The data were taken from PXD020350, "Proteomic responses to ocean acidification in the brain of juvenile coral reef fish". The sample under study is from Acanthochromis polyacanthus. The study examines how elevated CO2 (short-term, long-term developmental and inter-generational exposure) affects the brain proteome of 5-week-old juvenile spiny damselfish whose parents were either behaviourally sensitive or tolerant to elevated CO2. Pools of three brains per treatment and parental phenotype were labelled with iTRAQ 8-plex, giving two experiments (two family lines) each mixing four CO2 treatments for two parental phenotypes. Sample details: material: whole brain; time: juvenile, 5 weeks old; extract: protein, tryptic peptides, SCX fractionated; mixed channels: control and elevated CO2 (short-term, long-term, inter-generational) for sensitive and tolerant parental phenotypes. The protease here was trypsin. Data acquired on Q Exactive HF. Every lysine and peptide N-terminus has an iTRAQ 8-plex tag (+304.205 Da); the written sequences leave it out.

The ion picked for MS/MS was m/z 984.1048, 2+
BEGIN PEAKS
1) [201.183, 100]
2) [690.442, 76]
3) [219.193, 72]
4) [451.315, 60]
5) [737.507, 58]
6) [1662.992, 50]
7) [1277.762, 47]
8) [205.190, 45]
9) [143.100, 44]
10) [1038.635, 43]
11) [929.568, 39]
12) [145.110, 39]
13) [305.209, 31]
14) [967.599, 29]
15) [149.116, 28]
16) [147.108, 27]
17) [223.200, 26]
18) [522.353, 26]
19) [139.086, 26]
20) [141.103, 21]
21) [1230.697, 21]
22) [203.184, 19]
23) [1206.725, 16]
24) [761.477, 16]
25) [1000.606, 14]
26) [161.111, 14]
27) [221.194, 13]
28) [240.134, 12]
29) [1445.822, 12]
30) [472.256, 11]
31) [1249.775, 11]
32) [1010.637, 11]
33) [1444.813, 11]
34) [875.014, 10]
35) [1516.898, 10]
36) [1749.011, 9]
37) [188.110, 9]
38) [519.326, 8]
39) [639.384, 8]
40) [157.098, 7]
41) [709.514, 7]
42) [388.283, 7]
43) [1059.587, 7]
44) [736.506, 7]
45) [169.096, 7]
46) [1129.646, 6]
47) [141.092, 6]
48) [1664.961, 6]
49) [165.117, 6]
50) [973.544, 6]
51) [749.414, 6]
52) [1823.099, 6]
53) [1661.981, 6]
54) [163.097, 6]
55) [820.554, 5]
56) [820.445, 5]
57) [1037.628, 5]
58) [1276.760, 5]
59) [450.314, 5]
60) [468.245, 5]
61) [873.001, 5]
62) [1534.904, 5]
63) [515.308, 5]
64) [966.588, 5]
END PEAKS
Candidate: KTEAPAAPAAK, probability 0.99
Mods: only the fixed ones | Formula: C67[13C]21H151N22[15N]3O24 | Calculated mass: 1966.1979 Da | Precursor error: -1.5 ppm | Explained intensity: 43% | Cleavages seen: 8 of 10 | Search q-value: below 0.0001 | From protein: Brain abundant membrane attached signal protein 1 (A0A3Q1H150) | Taxon: Acanthochromis polyacanthus | Order not fixed by the main ion series: P5-A6, P8-A9
Peak assignments: y4 at 690.44, y1 at 451.32, b1 at 737.51, b7 at 1277.76, b4 at 1038.64, y7 at 929.57, whole tag at 305.21, b3 at 967.60, y2 at 522.35, y10 at 1230.70, b6 at 1206.73, y5 at 761.48, y8 at 1000.61, internal APA at 240.13, a7 at 1249.78, a4 at 1010.64, b10 at 1516.90, b7²⁺ at 639.38, a1 at 709.51, y9 at 1129.65, b2-H2O at 820.55